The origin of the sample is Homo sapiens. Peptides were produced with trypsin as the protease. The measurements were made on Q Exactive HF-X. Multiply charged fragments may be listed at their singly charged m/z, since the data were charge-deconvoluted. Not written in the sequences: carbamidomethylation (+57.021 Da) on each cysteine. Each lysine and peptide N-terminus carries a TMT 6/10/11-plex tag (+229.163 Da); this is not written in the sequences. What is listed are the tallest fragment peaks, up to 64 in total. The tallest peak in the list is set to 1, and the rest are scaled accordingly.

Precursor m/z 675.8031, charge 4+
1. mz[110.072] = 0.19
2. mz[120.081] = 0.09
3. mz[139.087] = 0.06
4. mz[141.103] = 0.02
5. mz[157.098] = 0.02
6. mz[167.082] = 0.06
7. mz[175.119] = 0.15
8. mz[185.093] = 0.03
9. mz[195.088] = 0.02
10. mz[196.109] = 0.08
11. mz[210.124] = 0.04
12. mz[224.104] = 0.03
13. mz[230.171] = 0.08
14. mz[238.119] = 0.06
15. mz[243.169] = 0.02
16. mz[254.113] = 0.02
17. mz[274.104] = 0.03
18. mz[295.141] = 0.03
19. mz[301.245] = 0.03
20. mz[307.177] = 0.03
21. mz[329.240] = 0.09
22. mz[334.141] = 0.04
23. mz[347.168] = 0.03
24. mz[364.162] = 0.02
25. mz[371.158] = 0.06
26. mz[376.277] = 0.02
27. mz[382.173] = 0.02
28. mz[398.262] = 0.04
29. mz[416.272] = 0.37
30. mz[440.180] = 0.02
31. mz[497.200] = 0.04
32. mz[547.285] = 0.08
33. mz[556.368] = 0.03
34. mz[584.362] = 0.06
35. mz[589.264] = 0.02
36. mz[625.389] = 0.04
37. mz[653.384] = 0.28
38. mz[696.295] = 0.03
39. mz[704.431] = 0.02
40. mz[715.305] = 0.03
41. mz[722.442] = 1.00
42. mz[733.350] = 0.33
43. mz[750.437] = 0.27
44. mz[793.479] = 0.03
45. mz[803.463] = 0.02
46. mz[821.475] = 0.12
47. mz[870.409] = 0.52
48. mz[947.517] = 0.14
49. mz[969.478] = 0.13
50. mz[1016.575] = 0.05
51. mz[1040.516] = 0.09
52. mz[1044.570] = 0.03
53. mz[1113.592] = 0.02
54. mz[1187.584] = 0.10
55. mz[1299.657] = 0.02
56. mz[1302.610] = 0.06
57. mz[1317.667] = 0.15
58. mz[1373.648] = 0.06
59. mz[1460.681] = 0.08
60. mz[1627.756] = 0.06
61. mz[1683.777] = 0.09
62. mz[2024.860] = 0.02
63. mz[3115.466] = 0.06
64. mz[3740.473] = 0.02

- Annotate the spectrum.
  - 870.41: y8
- 416.27: b2
- 733.35: y7
- 653.38: b5-H3PO4
- 750.44: b6-H3PO4
- 110.07: imm H
- 175.12: y1
- 969.48: y9
- 821.48: b7-H3PO4
- 1187.58: y11
- 329.24: b1
- 120.08: imm F
- 1040.52: y10
- 1683.78: y17-H3PO4
- 547.29: y5
- 230.17: cleaved tag
- 1460.68: y14
- 1302.61: y12
- 371.16: int(PSAD)
- 1373.65: y13
- 167.08: int(SP-H2O)
- 584.36: b4
- 398.26: b2-H2O
- 334.14: int(ADF)
- 301.25: a1
- 347.17: y3
- 556.37: a4
- 185.09: int(SP)
- 274.10: int(SAD)
- 157.10: int(SP-CO)
- 589.26: int(PSADFA)
- 195.09: int(HG)

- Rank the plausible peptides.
    VSPAS(ph)PAGS(ph)PSADFAVHGESLGDR (near certain)